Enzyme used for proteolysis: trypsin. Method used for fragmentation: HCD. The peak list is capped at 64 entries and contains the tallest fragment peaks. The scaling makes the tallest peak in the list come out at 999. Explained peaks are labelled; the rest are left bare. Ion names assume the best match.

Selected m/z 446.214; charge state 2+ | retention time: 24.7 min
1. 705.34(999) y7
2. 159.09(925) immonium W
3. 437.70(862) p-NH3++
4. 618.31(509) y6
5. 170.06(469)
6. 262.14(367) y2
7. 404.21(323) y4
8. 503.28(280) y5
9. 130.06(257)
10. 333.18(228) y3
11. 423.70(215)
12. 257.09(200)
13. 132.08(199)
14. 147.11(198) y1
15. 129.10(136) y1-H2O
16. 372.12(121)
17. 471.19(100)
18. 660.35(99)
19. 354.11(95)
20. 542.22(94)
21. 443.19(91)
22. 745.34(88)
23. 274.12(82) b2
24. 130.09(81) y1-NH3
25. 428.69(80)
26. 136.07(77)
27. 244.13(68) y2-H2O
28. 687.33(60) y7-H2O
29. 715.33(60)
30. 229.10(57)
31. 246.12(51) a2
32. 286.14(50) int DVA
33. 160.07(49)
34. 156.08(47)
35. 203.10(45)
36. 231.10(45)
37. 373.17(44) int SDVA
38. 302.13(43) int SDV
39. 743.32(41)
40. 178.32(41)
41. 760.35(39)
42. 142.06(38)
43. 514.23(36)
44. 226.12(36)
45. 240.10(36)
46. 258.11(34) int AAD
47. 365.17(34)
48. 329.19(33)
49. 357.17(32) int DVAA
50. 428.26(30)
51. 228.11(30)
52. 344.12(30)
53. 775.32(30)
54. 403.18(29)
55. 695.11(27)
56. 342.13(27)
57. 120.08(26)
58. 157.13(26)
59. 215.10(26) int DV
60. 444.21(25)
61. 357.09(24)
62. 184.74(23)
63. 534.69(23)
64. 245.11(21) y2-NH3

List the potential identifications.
{"WSDVAADK": "99%"}

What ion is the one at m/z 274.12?
You are looking at b2 at m/z 274.12, which corresponds to the first 2 residues (WS), charge 1+.

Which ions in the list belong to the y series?
y1, y2, y3, y4, y5, y6 and y7.

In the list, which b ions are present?
b2.

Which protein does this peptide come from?
Kinase phosphorylation domain protein (Rt10032_c03g1635, A0A511KB56, Rhodotorula toruloides), residues 14 to 21; it is shared, with other genes numbering 3.